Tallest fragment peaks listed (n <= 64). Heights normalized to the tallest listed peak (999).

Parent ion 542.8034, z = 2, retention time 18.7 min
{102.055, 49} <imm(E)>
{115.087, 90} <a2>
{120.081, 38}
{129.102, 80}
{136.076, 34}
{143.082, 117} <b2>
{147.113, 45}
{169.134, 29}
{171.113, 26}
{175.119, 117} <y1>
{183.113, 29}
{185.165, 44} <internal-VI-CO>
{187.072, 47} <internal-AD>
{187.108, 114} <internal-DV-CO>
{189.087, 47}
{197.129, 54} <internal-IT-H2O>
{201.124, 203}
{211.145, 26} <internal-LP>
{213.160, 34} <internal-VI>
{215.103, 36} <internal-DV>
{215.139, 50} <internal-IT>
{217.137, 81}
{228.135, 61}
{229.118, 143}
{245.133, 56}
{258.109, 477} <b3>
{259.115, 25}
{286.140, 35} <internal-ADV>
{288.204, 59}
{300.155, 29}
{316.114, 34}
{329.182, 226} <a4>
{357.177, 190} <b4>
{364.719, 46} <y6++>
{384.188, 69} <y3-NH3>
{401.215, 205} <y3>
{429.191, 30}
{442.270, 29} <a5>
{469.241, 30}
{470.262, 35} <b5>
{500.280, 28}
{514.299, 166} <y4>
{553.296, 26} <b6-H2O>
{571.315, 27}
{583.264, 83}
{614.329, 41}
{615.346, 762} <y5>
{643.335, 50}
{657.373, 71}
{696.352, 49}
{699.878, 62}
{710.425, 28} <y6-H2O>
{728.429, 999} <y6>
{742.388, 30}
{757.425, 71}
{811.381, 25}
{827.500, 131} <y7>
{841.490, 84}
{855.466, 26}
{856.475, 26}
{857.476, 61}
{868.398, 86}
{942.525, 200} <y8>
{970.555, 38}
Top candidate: AADVITLPER (toss-up); or AADVLTLPER (toss-up)
Mass alone cannot separate the I and L versions.
Precursor neutral mass: 1083.592 Da

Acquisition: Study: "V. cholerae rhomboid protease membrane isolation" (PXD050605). The specimen is from Vibrio cholerae O1 biovar El Tor str. N16961. The digestion used trypsin. Mass spectrometer: Orbitrap Fusion Lumos.